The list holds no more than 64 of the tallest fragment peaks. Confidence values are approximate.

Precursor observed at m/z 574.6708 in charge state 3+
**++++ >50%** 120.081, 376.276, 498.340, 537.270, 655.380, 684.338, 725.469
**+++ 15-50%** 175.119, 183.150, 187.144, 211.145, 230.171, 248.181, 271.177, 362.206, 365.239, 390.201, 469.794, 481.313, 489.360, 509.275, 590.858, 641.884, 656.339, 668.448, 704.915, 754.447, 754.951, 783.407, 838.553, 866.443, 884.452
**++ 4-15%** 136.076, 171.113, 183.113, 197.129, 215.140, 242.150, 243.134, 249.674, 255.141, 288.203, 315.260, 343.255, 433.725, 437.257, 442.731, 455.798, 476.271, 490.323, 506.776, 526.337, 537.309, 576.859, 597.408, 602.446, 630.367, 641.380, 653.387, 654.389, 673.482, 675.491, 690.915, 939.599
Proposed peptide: [+229.1629]-C[+57.0215]FFVTLGAVPIIR
ID confidence: 99%
Not ruled out: n/a
Formula: C79[13C]4H133N18[15N]O18S
Error: +0.3 ppm
Explained intensity: 61%
Backbone bonds with an ion: 11 of 12
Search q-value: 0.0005
Species: Homo sapiens
Neutral mass: 1720.991 Da
Peaks accounted for: [(175.12, "y1"), (288.20, "y2"), (498.34, "y4"), (249.67, "y4^2+"), (597.41, "y5"), (668.45, "y6"), (725.47, "y7"), (838.55, "y8"), (939.60, "y9"), (390.20, "b1"), (537.27, "b2"), (684.34, "b3"), (783.41, "b4"), (884.45, "b5"), (271.18, "y2-NH3"), (481.31, "y4-NH3"), (866.44, "b5-H2O"), (362.21, "a1"), (509.28, "a2"), (656.34, "a3"), (171.11, "int(LG)"), (183.15, "int(PI-CO)"), (187.14, "int(TL-CO)"), (197.13, "int(VP)"), (211.15, "int(PI)"), (215.14, "int(TL)"), (242.15, "int(LGA)"), (120.08, "imm. F"), (230.17, "whole tag")]

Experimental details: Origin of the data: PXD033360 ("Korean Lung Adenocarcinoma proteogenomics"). The sample was sourced from Homo sapiens. Recorded for this sample: material: lung tissue; clinical group: never-smoker lung adenocarcinoma without EGFR or ALK alteration; extract: tryptic peptides, high-pH reversed-phase fraction, global proteome; fraction: 9. The peptides result from digestion with trypsin. The instrument in this experiment was Q Exactive; ions were fragmented by HCD.